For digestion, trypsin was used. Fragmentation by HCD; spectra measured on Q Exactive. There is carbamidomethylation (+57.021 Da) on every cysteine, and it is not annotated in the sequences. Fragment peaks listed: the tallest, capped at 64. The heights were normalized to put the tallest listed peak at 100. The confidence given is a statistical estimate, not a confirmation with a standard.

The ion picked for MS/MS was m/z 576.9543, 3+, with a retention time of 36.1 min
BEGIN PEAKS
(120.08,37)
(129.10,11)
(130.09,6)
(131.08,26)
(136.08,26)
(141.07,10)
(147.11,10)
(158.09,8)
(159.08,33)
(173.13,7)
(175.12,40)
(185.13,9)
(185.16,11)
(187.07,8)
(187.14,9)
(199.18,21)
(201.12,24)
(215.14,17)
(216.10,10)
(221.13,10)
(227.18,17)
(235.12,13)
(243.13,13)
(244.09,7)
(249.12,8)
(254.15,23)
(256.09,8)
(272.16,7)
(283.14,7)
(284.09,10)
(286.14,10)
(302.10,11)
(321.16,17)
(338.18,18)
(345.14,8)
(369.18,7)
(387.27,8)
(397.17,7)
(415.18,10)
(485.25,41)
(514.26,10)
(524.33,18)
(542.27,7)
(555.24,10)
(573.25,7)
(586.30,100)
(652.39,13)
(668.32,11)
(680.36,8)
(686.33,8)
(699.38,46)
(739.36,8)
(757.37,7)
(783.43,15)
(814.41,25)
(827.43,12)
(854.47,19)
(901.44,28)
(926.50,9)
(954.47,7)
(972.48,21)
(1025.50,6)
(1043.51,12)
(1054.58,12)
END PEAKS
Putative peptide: GTLEGDIAASDITFYR, probability 0.99
Elemental formula: C76H117N19O27 | Calculated mass: 1727.8366 Da | Backbone bonds with an ion: 12 of 15 | Observed mass: 1727.841 Da
Identified fragments: 175.12 (y1) | 338.18 (y2) | 485.25 (y3) | 586.30 (y4) | 699.38 (y5) | 814.41 (y6) | 901.44 (y7) | 972.48 (y8) | 1043.51 (y9) | 159.08 (b2) | 272.16 (b3) | 573.25 (b6) | 686.33 (b7) | 757.37 (b8) | 158.09 (y1-NH3) | 321.16 (y2-NH3) | 954.47 (y8-H2O) | 1025.50 (y9-H2O) | 141.07 (b2-H2O) | 254.15 (b3-H2O) | 555.24 (b6-H2O) | 668.32 (b7-H2O) | 739.36 (b8-H2O) | 131.08 (a2) | 185.13 (int(IA)) | 187.07 (int(EG)) | 187.14 (int(TL-CO)) | 215.14 (int(TL)) | 221.13 (int(TF-CO)) | 243.13 (int(LE)) | 249.12 (int(TF)) | 284.09 (int(EGD-H2O)) | 286.14 (int(GDI)) | 302.10 (int(EGD)) | 345.14 (int(AASD)) | 415.18 (int(LEGD)) | 120.08 (F immonium) | 136.08 (Y immonium)